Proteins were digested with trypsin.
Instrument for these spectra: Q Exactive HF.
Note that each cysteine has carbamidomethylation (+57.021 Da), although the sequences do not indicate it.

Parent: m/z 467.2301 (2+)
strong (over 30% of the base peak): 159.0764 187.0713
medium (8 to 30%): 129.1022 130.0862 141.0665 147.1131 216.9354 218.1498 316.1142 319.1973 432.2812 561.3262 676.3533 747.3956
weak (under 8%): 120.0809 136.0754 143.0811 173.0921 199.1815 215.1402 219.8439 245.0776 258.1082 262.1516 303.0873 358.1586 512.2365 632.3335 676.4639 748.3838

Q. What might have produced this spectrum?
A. {"DAADEITAK": "99%"}

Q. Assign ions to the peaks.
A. y1-H2O (129.1022), y1-NH3 (130.0862), int. AA (143.0811), y1 (147.1131), a2 (159.0764), int. TA (173.0921), b2 (187.0713), int. IT (215.1402), y2 (218.1498), int. DE (245.0776), b3 (258.1082), int. ADE (316.1142), y3 (319.1973), int. DEI (358.1586), y4 (432.2812), y5 (561.3262), y6 (676.3533), y7 (747.3956)

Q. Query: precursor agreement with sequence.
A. The error is +0.6 ppm, given a calculated m/z of 467.2298.

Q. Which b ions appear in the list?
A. b2 and b3.

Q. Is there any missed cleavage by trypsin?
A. No, none.

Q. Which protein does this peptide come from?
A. Short chain dehydrogenase/reductase (KXV57_007548, A0A9P8NIL1), residues 95 to 103.